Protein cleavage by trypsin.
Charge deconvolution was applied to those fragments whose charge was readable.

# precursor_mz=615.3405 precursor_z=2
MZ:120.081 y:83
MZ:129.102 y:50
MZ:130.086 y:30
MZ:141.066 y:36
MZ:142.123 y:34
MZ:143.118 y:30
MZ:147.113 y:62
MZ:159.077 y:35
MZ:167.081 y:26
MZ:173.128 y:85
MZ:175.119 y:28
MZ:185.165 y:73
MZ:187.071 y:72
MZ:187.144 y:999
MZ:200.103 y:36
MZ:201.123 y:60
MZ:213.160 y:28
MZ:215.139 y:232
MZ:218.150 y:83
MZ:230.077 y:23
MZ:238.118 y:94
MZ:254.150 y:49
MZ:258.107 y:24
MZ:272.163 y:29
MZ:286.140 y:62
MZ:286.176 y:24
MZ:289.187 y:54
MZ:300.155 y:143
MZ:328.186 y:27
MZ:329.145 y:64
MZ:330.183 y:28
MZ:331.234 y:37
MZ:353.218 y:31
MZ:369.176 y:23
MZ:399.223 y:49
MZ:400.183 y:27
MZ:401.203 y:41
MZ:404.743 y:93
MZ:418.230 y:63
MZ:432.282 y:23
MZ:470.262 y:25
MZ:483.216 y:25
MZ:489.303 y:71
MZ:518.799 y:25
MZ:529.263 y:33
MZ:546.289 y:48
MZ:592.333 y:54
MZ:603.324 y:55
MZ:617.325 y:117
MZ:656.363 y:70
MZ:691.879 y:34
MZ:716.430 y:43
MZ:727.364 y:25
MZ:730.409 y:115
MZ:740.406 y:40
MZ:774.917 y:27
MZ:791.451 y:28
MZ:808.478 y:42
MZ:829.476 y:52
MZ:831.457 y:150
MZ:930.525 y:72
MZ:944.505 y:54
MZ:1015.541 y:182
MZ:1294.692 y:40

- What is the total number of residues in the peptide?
  The peptide has 12 residues.

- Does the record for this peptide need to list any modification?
  No, none to report.

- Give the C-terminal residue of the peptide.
  Residue: lysine (K).

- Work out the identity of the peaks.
  147.113 -> y1 +K; 218.150 -> y2 +A; 289.187 -> y3 +A; 418.230 -> y4 +E; 546.289 -> y5 +Q; 617.325 -> y6 +A; 730.409 -> y7 +L; 829.476 -> y8 +V; 944.505 -> y9 +D; 1015.541 -> y10 +A; 215.139 -> b2 +TI; 286.176 -> b3 +A; 401.203 -> b4 +D; 129.102 -> y1-H2O; 130.086 -> y1-NH3; 201.123 -> y2-NH3; 272.163 -> y3-NH3; 529.263 -> y5-NH3; 187.144 -> a2; 159.077 -> internal-AD-CO; 185.165 -> internal-VL-CO; 187.071 -> internal-AD; 200.103 -> internal-AQ; 213.160 -> internal-VL; 258.107 -> internal-QE; 286.140 -> internal-ADV; 300.155 -> internal-IAD; 328.186 -> internal-DVL; 329.145 -> internal-AQE; 399.223 -> internal-IADV; 400.183 -> internal-AQEA

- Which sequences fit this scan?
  {"TIADVLAQEAAK": "near certain, 99%"}